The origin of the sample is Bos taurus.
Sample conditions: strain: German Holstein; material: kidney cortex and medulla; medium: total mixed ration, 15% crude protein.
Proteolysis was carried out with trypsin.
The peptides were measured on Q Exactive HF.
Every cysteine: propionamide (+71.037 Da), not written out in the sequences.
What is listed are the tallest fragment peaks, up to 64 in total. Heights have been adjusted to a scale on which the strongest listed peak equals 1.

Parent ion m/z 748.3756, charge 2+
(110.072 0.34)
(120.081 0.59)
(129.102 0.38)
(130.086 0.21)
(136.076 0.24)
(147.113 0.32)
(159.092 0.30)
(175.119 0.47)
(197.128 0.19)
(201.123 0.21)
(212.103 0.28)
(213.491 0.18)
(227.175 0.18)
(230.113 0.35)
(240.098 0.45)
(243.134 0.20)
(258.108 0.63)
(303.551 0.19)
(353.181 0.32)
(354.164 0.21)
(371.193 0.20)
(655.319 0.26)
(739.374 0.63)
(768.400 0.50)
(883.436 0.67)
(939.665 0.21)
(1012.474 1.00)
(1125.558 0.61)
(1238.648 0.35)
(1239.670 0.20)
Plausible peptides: {"QEIIEDLSYMVR": "confident"}
Modifications: none; Calculated mass: 1494.7388 Da; Explained intensity: 69%; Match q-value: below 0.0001; From protein: Protein argonaute-1 (AGO1, A0AAA9T6L5); Residues: 732-743; Residues the ladder does not order: Q1-E2, S8-V11
Peak identities: 175.119 is y1; 655.319 is y5; 768.400 is y6; 883.436 is y7; 1012.474 is y8; 1125.558 is y9; 1238.648 is y10; 258.108 is b2; 371.193 is b3; 240.098 is b2-18; 353.181 is b3-18; 354.164 is b3-17; 230.113 is a2; 739.374 is parent-18^2; 201.123 is int(LS); 227.175 is int(II); 243.134 is int(EI); 136.076 is immonium Y